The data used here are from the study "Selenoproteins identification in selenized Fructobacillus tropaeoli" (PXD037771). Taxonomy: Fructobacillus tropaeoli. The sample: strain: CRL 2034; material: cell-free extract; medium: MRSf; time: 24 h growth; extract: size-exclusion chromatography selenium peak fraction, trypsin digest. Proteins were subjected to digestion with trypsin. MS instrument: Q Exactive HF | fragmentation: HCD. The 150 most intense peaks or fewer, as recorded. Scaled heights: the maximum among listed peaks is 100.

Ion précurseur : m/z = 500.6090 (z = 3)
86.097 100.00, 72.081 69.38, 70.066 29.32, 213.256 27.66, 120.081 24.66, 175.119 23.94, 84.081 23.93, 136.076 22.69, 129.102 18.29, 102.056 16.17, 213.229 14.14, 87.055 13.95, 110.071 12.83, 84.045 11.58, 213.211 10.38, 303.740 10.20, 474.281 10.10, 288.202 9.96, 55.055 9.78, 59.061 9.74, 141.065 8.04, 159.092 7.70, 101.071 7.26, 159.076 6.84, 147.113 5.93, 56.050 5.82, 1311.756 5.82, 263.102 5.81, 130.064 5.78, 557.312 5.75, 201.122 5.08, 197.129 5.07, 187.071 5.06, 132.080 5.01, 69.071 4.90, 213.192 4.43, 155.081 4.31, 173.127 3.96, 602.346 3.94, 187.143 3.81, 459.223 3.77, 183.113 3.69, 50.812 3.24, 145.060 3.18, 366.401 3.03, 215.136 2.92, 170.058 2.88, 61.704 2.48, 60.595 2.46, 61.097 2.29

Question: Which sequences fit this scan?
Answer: KLEWINNQWIR, firm

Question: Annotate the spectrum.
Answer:
175.119	y1 +R
288.202	y2 +I
474.281	y3 +W
602.346	y4 +Q
557.312	b4
84.045	E-H2O immonium
84.081	K-NH3 immonium
86.097	L/I immonium
87.055	N immonium
101.071	Q immonium
102.056	E immonium
159.092	W immonium

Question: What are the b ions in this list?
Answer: b4.

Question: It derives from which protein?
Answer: Glutamate--tRNA ligase (gltX, A0ABM9N0E0), residues 328 to 338.

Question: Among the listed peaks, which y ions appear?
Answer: y1, y2, y3 and y4.